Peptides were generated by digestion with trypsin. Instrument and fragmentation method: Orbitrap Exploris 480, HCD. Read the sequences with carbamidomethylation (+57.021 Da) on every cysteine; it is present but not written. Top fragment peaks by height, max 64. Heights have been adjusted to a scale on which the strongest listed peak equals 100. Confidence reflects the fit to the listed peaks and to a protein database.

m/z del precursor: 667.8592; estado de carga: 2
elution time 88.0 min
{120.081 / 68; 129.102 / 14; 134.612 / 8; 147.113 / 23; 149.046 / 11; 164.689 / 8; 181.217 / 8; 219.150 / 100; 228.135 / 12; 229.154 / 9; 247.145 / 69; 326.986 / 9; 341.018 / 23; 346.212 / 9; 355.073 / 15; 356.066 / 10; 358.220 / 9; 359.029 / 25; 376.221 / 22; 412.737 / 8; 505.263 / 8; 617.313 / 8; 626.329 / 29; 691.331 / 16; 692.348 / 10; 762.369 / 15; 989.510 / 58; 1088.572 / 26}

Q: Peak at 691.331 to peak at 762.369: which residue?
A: The two peaks differ by 71.038; this matches alanine (A), residue mass 71.037.

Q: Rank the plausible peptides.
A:
* VFVGGLAWETQK, probability 99%

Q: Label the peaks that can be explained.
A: 120.08 is immonium F; 129.10 is y1-H2O+; 147.11 is y1+; 219.15 is a2+; 228.14 is internal GGL; 247.15 is b2+; 346.21 is b3+; 376.22 is y3+; 505.26 is y4+; 691.33 is y5+; 762.37 is y6+; 989.51 is y9+; 1088.57 is y10+

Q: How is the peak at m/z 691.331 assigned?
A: Identity of m/z 691.331: y5+ - the last 5 residues (WETQK), charge 1+.